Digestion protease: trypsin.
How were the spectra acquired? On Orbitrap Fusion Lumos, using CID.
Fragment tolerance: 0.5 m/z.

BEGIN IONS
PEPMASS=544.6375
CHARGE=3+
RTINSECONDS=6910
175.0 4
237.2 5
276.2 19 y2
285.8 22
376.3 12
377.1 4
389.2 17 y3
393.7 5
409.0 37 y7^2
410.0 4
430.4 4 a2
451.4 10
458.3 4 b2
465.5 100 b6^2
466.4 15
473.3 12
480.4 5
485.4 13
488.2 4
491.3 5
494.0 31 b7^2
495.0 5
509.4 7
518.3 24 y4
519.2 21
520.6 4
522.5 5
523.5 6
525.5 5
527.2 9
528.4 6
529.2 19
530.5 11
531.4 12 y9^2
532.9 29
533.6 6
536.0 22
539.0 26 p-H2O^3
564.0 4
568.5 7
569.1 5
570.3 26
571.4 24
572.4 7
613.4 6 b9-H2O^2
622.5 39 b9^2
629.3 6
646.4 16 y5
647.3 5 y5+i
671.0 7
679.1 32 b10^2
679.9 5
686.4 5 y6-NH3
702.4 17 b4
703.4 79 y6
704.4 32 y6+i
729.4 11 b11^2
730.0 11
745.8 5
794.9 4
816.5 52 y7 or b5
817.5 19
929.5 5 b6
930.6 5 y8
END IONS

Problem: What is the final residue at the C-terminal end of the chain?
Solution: Arginine, i.e. R.

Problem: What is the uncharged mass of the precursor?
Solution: Multiplying (m/z − 1.00728) by 3 gives a neutral mass of 1630.891 Da.

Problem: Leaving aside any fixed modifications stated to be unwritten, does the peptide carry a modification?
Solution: Yes, it carries a TMT 6/10/11-plex tag on the N-terminus.

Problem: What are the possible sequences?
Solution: [+229.1629]-DLLMNLGQEITR
Conf.: secure, 99%